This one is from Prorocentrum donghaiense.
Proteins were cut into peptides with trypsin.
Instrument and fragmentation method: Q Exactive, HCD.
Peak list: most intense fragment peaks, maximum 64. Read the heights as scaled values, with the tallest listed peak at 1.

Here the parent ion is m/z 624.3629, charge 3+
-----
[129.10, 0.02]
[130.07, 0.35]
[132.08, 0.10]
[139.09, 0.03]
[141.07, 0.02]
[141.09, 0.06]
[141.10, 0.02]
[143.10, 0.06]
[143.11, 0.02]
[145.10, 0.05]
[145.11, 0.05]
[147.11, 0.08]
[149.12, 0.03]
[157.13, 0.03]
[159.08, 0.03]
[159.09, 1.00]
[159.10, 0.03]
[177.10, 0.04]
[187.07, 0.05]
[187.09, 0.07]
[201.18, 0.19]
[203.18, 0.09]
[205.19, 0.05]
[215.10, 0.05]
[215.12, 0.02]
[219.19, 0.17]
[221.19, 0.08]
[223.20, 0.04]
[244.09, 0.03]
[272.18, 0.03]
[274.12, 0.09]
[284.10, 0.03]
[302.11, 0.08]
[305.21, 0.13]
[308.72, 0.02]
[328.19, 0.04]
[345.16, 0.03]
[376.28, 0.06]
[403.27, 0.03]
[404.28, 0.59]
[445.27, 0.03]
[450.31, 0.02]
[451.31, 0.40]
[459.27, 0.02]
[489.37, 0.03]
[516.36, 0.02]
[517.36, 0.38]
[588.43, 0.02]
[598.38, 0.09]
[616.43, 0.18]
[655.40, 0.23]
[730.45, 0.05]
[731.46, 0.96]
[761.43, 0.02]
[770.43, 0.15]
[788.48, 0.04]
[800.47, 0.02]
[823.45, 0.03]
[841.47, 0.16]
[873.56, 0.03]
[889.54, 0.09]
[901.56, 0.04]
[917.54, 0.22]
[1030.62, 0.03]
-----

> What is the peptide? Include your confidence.
(+304.21)-VIVDWLADGFK(+304.21) (90%)

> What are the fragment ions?
y(1)+ +K(+304.21) = 451.31; y(2)+ +F = 598.38; y(3)+ +G = 655.40; y(4)+ +D = 770.43; y(5)+ +A = 841.47; b(1)+ +(+304.21)-V = 404.28; b(2)+ +I = 517.36; b(3)+ +V = 616.43; b(4)+ +D = 731.46; b(5)+ +W = 917.54; b(6)+ +L = 1030.62; y(5)-H2O+ = 823.45; a(1)+ = 376.28; a(2)+ = 489.37; a(3)+ = 588.43; a(5)+ = 889.54; int(AD) = 187.07; int(VD) = 215.10; int(ADG) = 244.09; int(DW-CO) = 274.12; int(DW) = 302.11; int(IVD) = 328.19; imm. W = 159.09; whole tag = 305.21